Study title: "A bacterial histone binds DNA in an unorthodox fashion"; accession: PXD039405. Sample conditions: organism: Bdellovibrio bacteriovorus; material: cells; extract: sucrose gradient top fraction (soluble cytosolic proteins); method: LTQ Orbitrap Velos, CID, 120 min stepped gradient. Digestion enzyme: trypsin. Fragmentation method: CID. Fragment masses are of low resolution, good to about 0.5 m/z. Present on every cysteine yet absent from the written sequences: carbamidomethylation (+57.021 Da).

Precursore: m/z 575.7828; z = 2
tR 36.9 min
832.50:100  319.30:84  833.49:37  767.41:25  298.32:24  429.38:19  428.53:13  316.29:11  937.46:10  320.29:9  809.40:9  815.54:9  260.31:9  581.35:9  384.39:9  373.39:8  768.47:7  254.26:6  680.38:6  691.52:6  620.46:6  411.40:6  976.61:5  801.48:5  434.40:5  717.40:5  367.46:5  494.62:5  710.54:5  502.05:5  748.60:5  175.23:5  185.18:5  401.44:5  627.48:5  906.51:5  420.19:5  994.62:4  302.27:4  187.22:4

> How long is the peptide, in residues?
A total of 10 residues.

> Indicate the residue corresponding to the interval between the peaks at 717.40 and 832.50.
The observed gap, 115.10, agrees with the residue mass of aspartate (D), 115.03.

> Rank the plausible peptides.
* LNRGEFDSGR: 0.99

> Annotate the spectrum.
175.23 [y1], 302.27 [y3-NH3], 319.30 [y3], 367.46 [b3-NH3], 384.39 [b3], 434.40 [y4], 581.35 [y5], 710.54 [y6], 717.40 [b6], 767.41 [y7], 768.47 [y7 isotope], 815.54 [b7-NH3], 832.50 [b7], 833.49 [b7 isotope], 906.51 [y8-NH3], 976.61 [b9]

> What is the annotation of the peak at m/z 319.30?
At m/z 319.30: y3, corresponding to the last 3 residues (SGR), charge 1+.

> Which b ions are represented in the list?
b3, b6, b7 and b9.

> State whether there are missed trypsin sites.
1 (after R3).